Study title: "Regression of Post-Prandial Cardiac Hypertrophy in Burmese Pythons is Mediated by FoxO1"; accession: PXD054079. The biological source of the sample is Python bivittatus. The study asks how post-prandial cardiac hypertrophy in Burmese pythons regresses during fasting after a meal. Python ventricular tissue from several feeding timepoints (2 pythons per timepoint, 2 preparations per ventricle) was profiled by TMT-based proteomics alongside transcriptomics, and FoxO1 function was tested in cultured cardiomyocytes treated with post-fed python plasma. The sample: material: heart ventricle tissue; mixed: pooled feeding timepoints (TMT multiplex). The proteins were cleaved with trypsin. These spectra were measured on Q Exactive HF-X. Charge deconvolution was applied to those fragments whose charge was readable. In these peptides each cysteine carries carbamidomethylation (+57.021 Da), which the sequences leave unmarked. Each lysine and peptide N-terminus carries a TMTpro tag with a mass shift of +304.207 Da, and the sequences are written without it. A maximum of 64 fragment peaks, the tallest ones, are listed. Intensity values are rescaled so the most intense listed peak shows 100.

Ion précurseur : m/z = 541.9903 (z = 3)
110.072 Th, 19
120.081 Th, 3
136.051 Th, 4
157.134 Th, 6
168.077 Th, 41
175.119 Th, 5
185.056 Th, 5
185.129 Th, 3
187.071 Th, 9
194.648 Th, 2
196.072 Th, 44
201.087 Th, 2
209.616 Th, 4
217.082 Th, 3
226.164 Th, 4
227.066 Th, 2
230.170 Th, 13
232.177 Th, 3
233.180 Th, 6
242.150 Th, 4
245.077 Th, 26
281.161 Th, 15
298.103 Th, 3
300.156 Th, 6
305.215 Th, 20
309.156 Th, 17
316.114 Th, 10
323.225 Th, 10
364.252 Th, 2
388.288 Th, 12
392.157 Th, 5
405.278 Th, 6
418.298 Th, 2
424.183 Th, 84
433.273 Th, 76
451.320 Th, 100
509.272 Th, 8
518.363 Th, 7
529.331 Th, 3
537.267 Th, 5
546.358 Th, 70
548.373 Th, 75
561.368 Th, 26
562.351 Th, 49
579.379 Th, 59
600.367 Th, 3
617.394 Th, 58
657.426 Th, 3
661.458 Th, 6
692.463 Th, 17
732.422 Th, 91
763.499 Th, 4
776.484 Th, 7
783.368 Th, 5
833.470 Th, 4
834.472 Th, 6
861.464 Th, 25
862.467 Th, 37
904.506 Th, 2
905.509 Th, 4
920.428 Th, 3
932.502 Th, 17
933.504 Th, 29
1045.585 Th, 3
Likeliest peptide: QIADEALQK
Confidence in the match: secure, 99%
PTMs: only the fixed ones | Calculated monoisotopic mass: 1622.9489 Da | Cleavages seen: 8 of 8 | Protein: Propionate--CoA ligase (ACSS2, A0A9F3W016) | Location: 212-220 | Species: Python bivittatus
Annotated peaks: IA-CO internal at 157.134 | IA internal at 185.129 | AD internal at 187.071 | EA internal at 201.087 | DE-CO internal at 217.082 | y1(2+) at 226.164 | DE-H2O internal at 227.066 | LQ internal at 242.150 | DE internal at 245.077 | ADE-H2O internal at 298.103 | IAD internal at 300.156 | tag ion at 305.215 | ADE internal at 316.114 | a1 at 405.278 | b1 at 433.273 | y1 at 451.320 | a2 at 518.363 | b2-NH3 at 529.331 | b2 at 546.358 | y2-H2O at 561.368 | y2-NH3 at 562.351 | y2 at 579.379 | b3-NH3 at 600.367 | b3 at 617.394 | y3 at 692.463 | b4 at 732.422 | y4 at 763.499 | a5 at 833.470 | b5 at 861.464 | a6 at 904.506 | b6 at 932.502 | b7 at 1045.585